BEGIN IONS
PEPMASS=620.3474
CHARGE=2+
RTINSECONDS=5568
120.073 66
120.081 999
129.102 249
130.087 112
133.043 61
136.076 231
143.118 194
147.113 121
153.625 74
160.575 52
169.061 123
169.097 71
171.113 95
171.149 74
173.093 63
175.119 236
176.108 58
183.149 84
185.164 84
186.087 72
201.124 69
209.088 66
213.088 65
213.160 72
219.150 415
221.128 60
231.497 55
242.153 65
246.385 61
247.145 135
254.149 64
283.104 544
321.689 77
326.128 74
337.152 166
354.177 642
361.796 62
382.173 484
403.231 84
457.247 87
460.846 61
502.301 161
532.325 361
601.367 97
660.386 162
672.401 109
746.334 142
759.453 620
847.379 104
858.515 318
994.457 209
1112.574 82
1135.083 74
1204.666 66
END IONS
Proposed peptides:
- (-17.03)-QGNVVVQPIFR [99%]
Formula: C57H90N16O15; Calculated monoisotopic mass: 1238.6772 Da; Error: +2.5 ppm; Share of listed intensity explained: 50%; Bond coverage: 7 of 10; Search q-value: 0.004; Precursor neutral mass: 1238.680 Da; Residues the ladder does not order: Q1-G2, P8-F10
Peak annotations:
175.119,y1
532.325,y4
660.386,y5
759.453,y6
858.515,y7
169.061,b2
283.104,b3
382.173,b4
354.177,a4
120.081,Imm-F

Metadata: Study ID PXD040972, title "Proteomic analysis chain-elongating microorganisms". The sample: organism: Clostridium kluyveri-dominated enrichment culture; material: cell pellet; medium: mineral medium. Protein digestion was performed with trypsin. The measurements used Q Exactive as the mass spectrometer and HCD for fragmentation.